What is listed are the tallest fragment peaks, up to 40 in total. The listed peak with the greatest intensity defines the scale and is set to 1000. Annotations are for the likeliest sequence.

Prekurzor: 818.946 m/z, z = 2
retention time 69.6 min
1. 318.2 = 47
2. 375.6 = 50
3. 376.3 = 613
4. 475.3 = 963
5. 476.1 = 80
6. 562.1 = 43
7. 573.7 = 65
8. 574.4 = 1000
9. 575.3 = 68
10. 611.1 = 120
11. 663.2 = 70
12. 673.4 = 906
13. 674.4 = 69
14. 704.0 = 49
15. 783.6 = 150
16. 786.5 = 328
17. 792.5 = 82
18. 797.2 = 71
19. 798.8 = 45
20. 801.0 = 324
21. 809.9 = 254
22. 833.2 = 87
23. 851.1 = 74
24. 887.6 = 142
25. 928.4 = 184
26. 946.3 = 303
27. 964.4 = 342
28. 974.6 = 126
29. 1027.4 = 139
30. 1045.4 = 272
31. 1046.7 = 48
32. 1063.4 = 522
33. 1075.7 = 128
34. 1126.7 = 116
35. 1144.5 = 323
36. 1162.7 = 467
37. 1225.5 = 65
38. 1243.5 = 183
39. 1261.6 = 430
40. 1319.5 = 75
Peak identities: y1+ 376.3; y2+ 475.3; y3+ 574.4; y4+ 673.4; y5+ 786.5; y6+ 887.6; y7+ 974.6; y8+ 1075.7; y11++ 704.0; b5+ 562.1; b6+ 663.2; b9+ 964.4; b10+ 1063.4; b11+ 1162.7; b12+ 1261.6; b8-H2O+ 833.2; b9-H2O+ 946.3; b10-H2O+ 1045.4; b11-H2O+ 1144.5; b12-H2O+ 1243.5; a3+ 318.2; prec-H2O++ 809.9; y3+ 13C 575.3; y4+ 13C 674.4
Proposed peptide: TEDSETSTLVVVK(tmt)
Confidence in the match: near certain, 99%
Formula: C67[13C]4H122N15[15N]O27
Theoretical neutral mass: 1635.8770 Da
Bond coverage: 9 of 12
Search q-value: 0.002
Observed mass: 1635.877 Da
Order not fixed by the main ion series: T1-E2, D3-E5

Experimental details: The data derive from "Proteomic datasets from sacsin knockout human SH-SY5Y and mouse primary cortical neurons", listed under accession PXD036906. Sample origin: Mus musculus. Digested with trypsin. The fragments were produced by CID. Expect fragment mass errors of up to 0.5 m/z.